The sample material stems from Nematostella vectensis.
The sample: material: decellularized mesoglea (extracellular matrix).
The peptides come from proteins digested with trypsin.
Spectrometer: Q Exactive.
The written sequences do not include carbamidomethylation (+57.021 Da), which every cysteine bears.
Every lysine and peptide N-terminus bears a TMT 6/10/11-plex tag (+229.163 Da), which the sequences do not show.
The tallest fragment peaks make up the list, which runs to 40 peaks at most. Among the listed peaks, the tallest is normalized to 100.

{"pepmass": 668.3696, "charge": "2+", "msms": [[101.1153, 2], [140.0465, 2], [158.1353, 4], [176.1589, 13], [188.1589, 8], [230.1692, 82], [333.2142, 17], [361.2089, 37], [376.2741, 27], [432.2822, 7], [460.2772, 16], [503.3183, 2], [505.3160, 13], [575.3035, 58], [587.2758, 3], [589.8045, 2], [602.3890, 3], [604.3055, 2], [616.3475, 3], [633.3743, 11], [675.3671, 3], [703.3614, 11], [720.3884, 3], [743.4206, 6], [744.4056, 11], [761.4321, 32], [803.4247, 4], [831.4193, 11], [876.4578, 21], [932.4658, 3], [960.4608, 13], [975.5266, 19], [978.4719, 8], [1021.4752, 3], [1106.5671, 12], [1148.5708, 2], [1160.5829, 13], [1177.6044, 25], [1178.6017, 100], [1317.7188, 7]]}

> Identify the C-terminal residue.
K, lysine.

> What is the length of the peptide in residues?
It has 7 residues.

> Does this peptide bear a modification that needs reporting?
No, there is none to report.

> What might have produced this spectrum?
MVDQQEK (confident, 99%)

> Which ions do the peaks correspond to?
230.1692  whole tag
333.2142  a1+
361.2089  b1+
376.2741  y1+
432.2822  a2+
460.2772  b2+
505.3160  y2+
575.3035  b3+
616.3475  y3-NH3+
633.3743  y3+
675.3671  a4+
703.3614  b4+
743.4206  y4-H2O+
744.4056  y4-NH3+
761.4321  y4+
803.4247  a5+
831.4193  b5+
876.4578  y5+
932.4658  a6+
960.4608  b6+
975.5266  y6+

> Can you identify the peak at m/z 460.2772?
The peak at m/z 460.2772 is the ion b2+, which here means the first 2 residues (MV), charge 1+.

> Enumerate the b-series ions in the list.
b1, b2, b3, b4, b5 and b6.

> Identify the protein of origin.
Ras-related protein Rab-21 (NEMVEDRAFT_v1g172228, A7SMT0), residues 170 to 176.

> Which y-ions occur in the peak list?
y1, y2, y3, y4, y5 and y6.